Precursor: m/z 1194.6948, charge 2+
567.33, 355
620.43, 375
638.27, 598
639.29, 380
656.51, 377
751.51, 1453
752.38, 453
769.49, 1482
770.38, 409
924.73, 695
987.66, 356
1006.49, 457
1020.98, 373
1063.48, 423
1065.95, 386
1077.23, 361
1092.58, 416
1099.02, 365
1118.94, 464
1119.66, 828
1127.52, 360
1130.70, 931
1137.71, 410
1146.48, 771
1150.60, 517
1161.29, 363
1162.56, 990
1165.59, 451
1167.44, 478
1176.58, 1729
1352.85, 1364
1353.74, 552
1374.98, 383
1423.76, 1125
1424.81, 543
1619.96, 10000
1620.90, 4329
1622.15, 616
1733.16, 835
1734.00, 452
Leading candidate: EGLLATAIPVAPLQLPLSGTTPTK
Certainty: 0.60
Assignments:
567.33, 355 b6-H2O
620.43, 375 ?
638.27, 598 b7-H2O
639.29, 380 ?
656.51, 377 b7
751.51, 1453 b8-H2O
752.38, 453 b8-H2O iso1
769.49, 1482 b8
770.38, 409 b8 iso1
924.73, 695 ?
987.66, 356 ?
1006.49, 457 ?
1020.98, 373 ?
1063.48, 423 ?
1065.95, 386 ?
1077.23, 361 ?
1092.58, 416 ?
1099.02, 365 ?
1118.94, 464 ?
1119.66, 828 ?
1127.52, 360 ?
1130.70, 931 ?
1137.71, 410 ?
1146.48, 771 ?
1150.60, 517 ?
1161.29, 363 ?
1162.56, 990 ?
1165.59, 451 ?
1167.44, 478 ?
1176.58, 1729 ?
1352.85, 1364 y13
1353.74, 552 y13 iso1
1374.98, 383 b14
1423.76, 1125 y14
1424.81, 543 y14 iso1
1619.96, 10000 y16
1620.90, 4329 y16 iso1
1622.15, 616 ?
1733.16, 835 y17
1734.00, 452 y17 iso1

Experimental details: Conditions of this sample: run type: standard; material: synthetic tryptic peptide pool. Mass spectrometer Orbitrap Fusion ETD, fragmentation CID. MS2 resolution: low (0.5 m/z tolerance). The peptides are synthetic standards.